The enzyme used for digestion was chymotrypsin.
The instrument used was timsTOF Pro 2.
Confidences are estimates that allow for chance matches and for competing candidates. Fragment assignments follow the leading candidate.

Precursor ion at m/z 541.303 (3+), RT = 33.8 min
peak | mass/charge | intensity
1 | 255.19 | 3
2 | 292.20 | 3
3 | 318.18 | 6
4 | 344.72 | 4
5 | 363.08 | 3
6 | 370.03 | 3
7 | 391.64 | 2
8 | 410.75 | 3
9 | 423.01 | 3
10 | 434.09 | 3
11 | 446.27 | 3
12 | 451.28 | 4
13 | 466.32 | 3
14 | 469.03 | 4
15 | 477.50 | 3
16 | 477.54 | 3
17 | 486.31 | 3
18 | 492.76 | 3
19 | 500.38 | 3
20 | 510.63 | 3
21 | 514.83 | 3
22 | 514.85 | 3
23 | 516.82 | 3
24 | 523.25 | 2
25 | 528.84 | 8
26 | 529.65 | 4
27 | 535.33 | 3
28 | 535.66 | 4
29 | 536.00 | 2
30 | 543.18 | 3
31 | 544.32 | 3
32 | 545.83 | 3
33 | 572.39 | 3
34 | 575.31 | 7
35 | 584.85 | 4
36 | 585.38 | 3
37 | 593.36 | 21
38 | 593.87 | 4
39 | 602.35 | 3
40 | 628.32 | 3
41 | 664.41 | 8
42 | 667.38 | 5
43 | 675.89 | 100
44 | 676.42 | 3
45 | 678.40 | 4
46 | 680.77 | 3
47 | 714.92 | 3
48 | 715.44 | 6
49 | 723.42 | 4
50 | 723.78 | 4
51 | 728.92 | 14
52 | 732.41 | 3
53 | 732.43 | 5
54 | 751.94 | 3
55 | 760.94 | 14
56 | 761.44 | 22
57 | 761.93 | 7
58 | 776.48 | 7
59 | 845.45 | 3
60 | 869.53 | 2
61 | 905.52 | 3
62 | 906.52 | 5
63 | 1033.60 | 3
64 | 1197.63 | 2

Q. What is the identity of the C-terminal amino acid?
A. Residue: phenylalanine (F).

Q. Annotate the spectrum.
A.
535.33: precursor-H2O 3+
535.66: precursor-H2O 3+ M+1
664.41: b12 2+
667.38: y11-NH3 2+
675.89: y11 2+
723.42: y12-H2O 2+
728.92: b13 2+
732.41: y12 2+
751.94: y13-H2O 2+
760.94: y13 2+
761.44: y13 2+ M+1
761.93: y13 2+ M+2
776.48: y6
905.52: y7
1033.60: y8
1197.63: b11-NH3

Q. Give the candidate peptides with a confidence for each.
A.
1. TGLPGYKEIRVLEF, probability 99%

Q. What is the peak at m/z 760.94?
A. What appears at m/z 760.94 is y13 2+, namely the last 13 residues (GLPGYKEIRVLEF), charge 2+.

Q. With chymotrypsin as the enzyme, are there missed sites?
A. 2 in total, after Y6 and L12.

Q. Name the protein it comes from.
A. Interphotoreceptor matrix proteoglycan 2 (IMPG2, Q9BZV3), residues 282 to 295.

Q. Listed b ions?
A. b12 and b13.